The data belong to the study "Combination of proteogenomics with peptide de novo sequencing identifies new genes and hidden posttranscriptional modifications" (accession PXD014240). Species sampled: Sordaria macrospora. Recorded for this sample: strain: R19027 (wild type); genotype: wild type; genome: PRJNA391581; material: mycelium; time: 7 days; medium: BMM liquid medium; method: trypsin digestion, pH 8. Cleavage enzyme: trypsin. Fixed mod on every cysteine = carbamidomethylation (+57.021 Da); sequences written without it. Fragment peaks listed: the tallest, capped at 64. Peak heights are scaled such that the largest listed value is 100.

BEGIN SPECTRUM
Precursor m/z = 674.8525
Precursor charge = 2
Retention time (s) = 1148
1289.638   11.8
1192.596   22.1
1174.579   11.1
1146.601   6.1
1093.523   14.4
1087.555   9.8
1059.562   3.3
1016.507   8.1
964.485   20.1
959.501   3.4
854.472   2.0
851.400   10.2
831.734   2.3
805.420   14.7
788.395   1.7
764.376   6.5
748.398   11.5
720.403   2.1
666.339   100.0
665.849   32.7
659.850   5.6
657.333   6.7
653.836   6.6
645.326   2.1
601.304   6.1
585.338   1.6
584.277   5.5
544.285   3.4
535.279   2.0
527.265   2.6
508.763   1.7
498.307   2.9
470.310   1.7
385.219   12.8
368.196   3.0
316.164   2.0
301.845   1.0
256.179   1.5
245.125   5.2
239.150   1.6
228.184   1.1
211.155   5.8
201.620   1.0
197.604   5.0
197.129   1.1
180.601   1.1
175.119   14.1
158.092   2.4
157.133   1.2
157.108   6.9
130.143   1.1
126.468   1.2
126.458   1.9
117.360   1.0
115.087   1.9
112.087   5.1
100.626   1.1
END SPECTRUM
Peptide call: RVELSYGPGGASR
Assignment confidence: very high, 99%
Explained intensity: 84%; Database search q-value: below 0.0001; Protein: RRM domain-containing protein (SMACR_02477, A0A8S8ZGJ9); Residues: 99-111; Taxon: Sordaria macrospora; Observed mass: 1347.690 Da; Order not shown by the fragments: P8-G9
Ion assignments: 112.087 = R-NH3 immonium; 157.108 = y1-H2O; 158.092 = y1-NH3; 175.119 = y1; 228.184 = a2; 239.150 = b2-NH3; 245.125 = y2-NH3; 256.179 = b2; 316.164 = y3-NH3; 368.196 = b3-NH3; 385.219 = b3; 470.310 = a4; 498.307 = b4; 508.763 = b10++; 527.265 = y6-NH3; 535.279 = b11-H2O++; 544.285 = y6; 584.277 = y7-NH3; 585.338 = b5; 601.304 = y7; 665.849 = precursor-H2O++; 666.339 = precursor-NH3++; 720.403 = a6; 748.398 = b6; 764.376 = y8; 788.395 = b7-NH3; 805.420 = b7; 851.400 = y9; 959.501 = b9; 964.485 = y10; 1016.507 = b10; 1059.562 = a11; 1087.555 = b11; 1093.523 = y11; 1174.579 = b12; 1192.596 = y12